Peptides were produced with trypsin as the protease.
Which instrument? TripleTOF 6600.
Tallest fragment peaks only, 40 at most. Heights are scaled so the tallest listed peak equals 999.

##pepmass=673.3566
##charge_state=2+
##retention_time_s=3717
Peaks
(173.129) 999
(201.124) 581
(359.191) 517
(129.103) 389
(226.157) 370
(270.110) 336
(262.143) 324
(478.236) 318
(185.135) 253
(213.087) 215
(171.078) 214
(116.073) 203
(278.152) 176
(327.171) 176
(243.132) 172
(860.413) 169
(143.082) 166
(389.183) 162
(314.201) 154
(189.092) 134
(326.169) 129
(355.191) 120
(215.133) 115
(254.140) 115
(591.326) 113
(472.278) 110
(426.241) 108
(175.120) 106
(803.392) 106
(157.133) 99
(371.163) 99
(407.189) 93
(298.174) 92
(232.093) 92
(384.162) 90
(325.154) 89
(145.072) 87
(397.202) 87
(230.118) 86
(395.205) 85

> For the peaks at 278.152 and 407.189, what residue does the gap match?
Measured gap 129.037 versus residue mass 129.043: a match to glutamate (E).

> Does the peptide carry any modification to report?
No, there is none to report.

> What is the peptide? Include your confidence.
1) SILATGPDIAEMK	99%

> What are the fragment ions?
129.10: y_1-H2O | 173.13: a_2 | 201.12: b_2 | 270.11: GPD internal | 278.15: y_2 | 314.20: b_3 | 326.17: PDI internal | 389.18: y_3-H2O | 407.19: y_3 | 478.24: y_4 | 591.33: y_5 | 803.39: y_7 | 860.41: y_8